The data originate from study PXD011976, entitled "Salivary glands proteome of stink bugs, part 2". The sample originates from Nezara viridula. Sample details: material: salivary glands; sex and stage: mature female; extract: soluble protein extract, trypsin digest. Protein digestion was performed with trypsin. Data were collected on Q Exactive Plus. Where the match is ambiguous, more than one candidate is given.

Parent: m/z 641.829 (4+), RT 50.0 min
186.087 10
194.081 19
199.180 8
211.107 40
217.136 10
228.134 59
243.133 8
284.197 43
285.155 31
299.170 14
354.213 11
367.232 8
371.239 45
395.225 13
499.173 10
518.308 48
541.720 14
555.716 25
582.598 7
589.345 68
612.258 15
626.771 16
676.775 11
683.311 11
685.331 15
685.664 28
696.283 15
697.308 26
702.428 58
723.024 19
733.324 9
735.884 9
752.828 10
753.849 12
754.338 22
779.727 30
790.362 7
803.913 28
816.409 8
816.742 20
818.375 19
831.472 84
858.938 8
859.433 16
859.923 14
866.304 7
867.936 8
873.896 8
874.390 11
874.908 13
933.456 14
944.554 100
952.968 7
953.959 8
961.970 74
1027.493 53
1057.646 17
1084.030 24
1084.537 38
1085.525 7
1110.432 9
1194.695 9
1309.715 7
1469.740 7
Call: VQGILMGMQHC(cam)DHIIEIAFPVR
Conf.: 99%
Modifications: carbamidomethylation on C11
Calculated monoisotopic mass: 2563.2862 Da
Matched intensity: 73%
Cleavages seen: 18 of 21
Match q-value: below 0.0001
Species: Nezara viridula
Neutral mass: 2563.287 Da
Order not shown by the fragments: V1-Q2, P20-R22
Fragment assignments:
186.087 10 int QG
194.081 19 ?
199.180 8 ?
211.107 40 b2-NH3
217.136 10 ?
228.134 59 b2
243.133 8 int IE
284.197 43 int GIL
285.155 31 b3
299.170 14 int QGI
354.213 11 y3-NH3
367.232 8 ?
371.239 45 y3
395.225 13 ?
499.173 10 ?
518.308 48 y4
541.720 14 ?
555.716 25 ?
582.598 7 ?
589.345 68 y5
612.258 15 ?
626.771 16 ?
676.775 11 ?
683.311 11 ?
685.331 15 y17^3+
685.664 28 y17^3+ M+1
696.283 15 ?
697.308 26 ?
702.428 58 y6
723.024 19 y18^3+
733.324 9 ?
735.884 9 ?
752.828 10 ?
753.849 12 ?
754.338 22 b13^2+
779.727 30 y20^3+
790.362 7 ?
803.913 28 y13^2+
816.409 8 ?
816.742 20 ?
818.375 19 ?
831.472 84 y7
858.938 8 y14-H2O^2+
859.433 16 y14-NH3^2+
859.923 14 ?
866.304 7 ?
867.936 8 y14^2+
873.896 8 ?
874.390 11 ?
874.908 13 ?
933.456 14 y15^2+
944.554 100 y8
952.968 7 y16-H2O^2+
953.959 8 ?
961.970 74 y16^2+
1027.493 53 y17^2+
1057.646 17 y9
1084.030 24 y18^2+
1084.537 38 y18^2+ M+1
1085.525 7 ?
1110.432 9 ?
1194.695 9 y10
1309.715 7 y11
1469.740 7 y12